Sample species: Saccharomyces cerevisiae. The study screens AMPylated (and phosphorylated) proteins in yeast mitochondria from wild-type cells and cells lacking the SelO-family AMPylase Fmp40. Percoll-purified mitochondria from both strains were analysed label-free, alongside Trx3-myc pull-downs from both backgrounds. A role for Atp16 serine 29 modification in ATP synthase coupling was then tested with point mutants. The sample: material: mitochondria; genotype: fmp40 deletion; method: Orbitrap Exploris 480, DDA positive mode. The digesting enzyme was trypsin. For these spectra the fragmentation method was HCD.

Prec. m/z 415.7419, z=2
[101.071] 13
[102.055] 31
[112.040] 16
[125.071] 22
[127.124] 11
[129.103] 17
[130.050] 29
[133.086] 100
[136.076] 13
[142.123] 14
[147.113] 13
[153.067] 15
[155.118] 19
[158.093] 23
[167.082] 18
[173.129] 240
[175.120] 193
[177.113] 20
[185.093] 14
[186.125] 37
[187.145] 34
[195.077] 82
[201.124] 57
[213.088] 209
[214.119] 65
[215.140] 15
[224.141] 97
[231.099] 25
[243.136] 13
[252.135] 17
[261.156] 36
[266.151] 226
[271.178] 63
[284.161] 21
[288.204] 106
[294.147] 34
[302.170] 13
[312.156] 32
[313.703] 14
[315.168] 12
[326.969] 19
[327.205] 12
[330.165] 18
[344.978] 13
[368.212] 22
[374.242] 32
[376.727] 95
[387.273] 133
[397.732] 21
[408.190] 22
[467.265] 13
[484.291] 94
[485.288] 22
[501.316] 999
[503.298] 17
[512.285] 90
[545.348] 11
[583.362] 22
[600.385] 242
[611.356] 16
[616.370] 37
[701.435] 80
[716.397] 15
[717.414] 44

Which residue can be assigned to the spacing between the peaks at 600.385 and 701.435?
Delta = 101.050; match: threonine (T) (residue mass 101.048).

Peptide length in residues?
Length: 7 residues.

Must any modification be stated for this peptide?
Yes, namely acetylation on the N-terminus.

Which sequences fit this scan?
[+42.0106]-STVNVLR
ID confidence: 99%

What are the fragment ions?
- a1, 102.055
- b1, 130.050
- y1-NH3, 158.093
- TV-CO internal, 173.129
- y1, 175.120
- VN-CO internal, 186.125
- TV internal, 201.124
- b2-H2O, 213.088
- VN internal, 214.119
- b2, 231.099
- y2-NH3, 271.178
- y2, 288.204
- a3, 302.170
- b3-H2O, 312.156
- TVN internal, 315.168
- NVL internal, 327.205
- b3, 330.165
- y3, 387.273
- y4-NH3, 484.291
- y4, 501.316
- y5-NH3, 583.362
- y5, 600.385
- y6, 701.435